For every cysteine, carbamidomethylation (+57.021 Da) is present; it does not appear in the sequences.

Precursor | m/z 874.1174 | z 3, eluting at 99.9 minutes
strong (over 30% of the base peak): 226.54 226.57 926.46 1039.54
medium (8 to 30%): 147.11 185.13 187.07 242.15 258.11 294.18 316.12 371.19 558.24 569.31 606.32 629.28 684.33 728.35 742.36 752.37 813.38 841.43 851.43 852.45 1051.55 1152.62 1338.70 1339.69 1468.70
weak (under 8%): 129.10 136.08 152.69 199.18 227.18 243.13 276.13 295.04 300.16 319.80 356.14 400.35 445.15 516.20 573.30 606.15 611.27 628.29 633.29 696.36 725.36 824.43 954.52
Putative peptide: IAEDEAIVLQEAGEILLEDFQFK, firm
Molecular formula: C119H186N26O40; Error: -0.6 ppm; Intensity explained: 56%; Cleavages seen: 16 of 22; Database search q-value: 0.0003; Measured neutral mass: 2619.330 Da; Order not fixed by the main ion series: I1-A2, E3-E5, Q10-A12, F20-Q21
Fragment annotation: y_1-H2O 129.10, y_1 147.11, b_2 185.13, int. GE 187.07, int. IL-CO 199.18, int. IL 227.18, int. LQ 242.15, int. EI 243.13, int. QE 258.11, int. FQ 276.13, y_2 294.18, int. GEI 300.16, int. AED 316.12, int. LQE 371.19, int. AEDE 445.15, b_5 558.24, y_4 569.31, b_6-H2O 611.27, b_6 629.28, y_5 684.33, y_12-H2O++ 696.36, b_7 742.36, y_6 813.38, b_8 841.43, y_7 926.46, b_9 954.52, y_8 1039.54, y_9 1152.62, y_11 1338.70, b_13 1339.69, b_14 1468.70

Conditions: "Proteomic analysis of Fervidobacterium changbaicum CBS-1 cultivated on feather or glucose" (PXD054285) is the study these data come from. Species sampled: Fervidobacterium changbaicum. Experimental condition: strain: CBS-1; genome: CP026721. The proteins had been digested by trypsin. Measurements were performed with Orbitrap Exploris 480 as the instrument.